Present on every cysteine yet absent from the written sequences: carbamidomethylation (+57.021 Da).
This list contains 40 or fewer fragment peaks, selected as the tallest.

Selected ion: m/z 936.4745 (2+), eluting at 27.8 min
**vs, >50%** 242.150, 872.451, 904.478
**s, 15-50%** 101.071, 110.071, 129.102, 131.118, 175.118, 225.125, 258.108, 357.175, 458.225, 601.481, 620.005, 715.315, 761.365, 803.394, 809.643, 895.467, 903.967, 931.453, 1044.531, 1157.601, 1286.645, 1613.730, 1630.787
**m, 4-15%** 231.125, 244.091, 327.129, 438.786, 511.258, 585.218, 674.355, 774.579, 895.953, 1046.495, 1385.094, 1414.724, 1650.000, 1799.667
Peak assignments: 101.071 -> immonium Q; 129.102 -> y(1)-H2O; 225.125 -> b(2)-NH3; 242.150 -> b(2); 357.175 -> b(3); 458.225 -> b(4); 674.355 -> y(5); 715.315 -> b(6); 803.394 -> y(6); 931.453 -> y(7); 1044.531 -> y(8); 1157.601 -> y(9); 1286.645 -> y(10); 1414.724 -> y(11); 1630.787 -> y(13)
Sequences that fit:
  LQDTQELLQEENRQK (confident)
Intensity explained: 39% | Cleavages seen: 9 of 14 | From protein: Myosin-9 (Myh9, Q8VDD5) | Species: Mus musculus | Observed mass: 1870.934 Da | Cleavage: one end was not made by the enzyme

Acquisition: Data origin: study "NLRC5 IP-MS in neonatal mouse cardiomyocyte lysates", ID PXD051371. The origin of the sample is Mus musculus. Peptides were produced with trypsin as the protease. The fragmentation method was HCD, and the measurements were made on Q Exactive HF.